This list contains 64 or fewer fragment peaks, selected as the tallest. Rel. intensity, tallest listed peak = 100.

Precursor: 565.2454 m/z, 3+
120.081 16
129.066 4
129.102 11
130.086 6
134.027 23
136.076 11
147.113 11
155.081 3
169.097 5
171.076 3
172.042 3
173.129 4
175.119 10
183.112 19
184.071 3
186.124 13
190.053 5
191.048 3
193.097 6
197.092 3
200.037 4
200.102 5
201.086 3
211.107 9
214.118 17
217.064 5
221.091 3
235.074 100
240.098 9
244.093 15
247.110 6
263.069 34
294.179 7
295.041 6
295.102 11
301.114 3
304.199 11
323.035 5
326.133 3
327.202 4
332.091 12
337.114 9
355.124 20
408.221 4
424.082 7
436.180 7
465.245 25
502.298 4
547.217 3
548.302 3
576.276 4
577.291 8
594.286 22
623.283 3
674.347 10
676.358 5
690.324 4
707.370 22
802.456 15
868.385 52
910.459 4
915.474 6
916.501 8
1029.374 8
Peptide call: TC(cm)VSPYGTHC(cm)SGPLR (fairly high, 85%)
Molecular formula: C70H108N20O25S2
Precursor mass error: -5.4 ppm
Cleavages seen: 4 of 14
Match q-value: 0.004
Precursor neutral mass: 1692.714 Da
Order not fixed by the main ion series: T1-C2, V3-S4, P5-H9, C10-L14
Fragment annotation: {"235.074": "a2", "263.069": "b2", "136.076": "imm(Y)", "175.119": "y1", "690.324": "y6", "623.283": "y11++"}
Further peaks fit a co-eluting peptide: TC(cm)C(cm)LEGNFK [z=2] - y1 147.113, y2 294.179, y3 408.221, b3 424.082, y4 465.245, y5 594.286, y6 707.370, y7 868.385

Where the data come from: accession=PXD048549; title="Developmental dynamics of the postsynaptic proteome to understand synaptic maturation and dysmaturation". The study's record names Callithrix jacchus and Mus musculus. Sample conditions: health: normal; time: adult; extract: postsynaptic density fraction. The digestion used trypsin. Which instrument and fragmentation? Q Exactive HF-X and HCD.